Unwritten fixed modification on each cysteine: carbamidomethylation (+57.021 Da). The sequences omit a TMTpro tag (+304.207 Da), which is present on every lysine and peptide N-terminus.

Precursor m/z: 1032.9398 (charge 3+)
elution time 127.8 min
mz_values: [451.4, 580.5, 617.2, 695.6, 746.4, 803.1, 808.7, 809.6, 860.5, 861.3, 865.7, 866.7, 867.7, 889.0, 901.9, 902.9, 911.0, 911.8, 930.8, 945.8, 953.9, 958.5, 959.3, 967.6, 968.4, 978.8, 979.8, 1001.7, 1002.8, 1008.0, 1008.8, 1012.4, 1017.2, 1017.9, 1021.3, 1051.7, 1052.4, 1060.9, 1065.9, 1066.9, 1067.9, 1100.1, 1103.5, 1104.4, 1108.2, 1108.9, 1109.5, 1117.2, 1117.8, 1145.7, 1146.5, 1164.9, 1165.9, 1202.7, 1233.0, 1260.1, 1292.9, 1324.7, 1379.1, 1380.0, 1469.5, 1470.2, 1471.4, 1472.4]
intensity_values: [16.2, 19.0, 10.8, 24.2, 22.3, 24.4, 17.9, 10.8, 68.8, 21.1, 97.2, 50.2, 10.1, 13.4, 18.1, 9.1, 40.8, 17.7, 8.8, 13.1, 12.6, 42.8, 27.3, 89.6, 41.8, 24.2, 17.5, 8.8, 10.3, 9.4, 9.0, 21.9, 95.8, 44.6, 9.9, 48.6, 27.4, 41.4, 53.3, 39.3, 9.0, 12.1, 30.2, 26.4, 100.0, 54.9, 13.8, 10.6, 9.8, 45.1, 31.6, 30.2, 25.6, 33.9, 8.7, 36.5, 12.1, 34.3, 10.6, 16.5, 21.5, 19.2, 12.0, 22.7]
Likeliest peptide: GKPEIVGSNLDTLVSIGLDEK [confident]
PTMs: only the fixed ones
Molecular formula: C119[13C]21H237N27[15N]6O43
Precursor error: +2.5 ppm
Share of listed intensity explained: 31%
Backbone bonds with an ion: 12 of 20
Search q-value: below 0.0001
From protein: Condensin complex subunit 1 (NCAPD2, Q15021)
Species: Homo sapiens
Observed mass: 3095.798 Da
Ions assigned: 451.4 y1; 580.5 y2; 617.2 b6 2+; 695.6 y3; 746.4 b9 2+; 808.7 y4; 809.6 y4 13C; 865.7 y5; 866.7 y5 13C; 901.9 b12-H2O 2+; 911.0 b12 2+; 978.8 y6; 979.8 y6 13C; 1002.8 b4-H2O; 1008.0 b14-H2O 2+; 1065.9 y7; 1066.9 y7 13C; 1117.2 b16 2+; 1164.9 y8; 1165.9 y8 13C; 1233.0 b6; 1379.1 y10

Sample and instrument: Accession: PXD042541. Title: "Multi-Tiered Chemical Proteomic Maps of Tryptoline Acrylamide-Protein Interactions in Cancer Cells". This one is from Homo sapiens. Digest: trypsin. Peptide fragmentation: CID. Fragment masses are of low resolution, good to about 0.5 m/z.